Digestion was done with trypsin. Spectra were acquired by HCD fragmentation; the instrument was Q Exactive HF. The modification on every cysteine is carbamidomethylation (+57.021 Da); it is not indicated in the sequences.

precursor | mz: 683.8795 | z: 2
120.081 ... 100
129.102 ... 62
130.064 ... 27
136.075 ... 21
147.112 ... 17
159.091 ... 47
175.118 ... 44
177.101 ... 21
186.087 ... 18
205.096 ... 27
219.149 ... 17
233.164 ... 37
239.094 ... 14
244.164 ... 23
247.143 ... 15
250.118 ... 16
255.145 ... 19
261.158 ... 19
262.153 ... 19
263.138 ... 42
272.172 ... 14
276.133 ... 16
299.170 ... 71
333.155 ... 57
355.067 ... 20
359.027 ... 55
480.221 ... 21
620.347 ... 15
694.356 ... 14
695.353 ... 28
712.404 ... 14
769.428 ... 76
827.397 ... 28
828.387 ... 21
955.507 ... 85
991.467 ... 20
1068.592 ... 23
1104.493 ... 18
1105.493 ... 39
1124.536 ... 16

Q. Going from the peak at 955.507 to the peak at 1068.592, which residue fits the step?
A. gap=113.085; residue=leucine or isoleucine (L/I); residue mass=113.084

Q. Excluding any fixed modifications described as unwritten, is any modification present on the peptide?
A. The answer is no.

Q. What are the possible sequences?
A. LGQLWGSHLISR
Assignment confidence: 99%

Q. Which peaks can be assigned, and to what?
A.
m/z 159.091: imm. W
m/z 175.118: y1
m/z 262.153: y2
m/z 299.170: b3
m/z 712.404: y6
m/z 769.428: y7
m/z 955.507: y8
m/z 1068.592: y9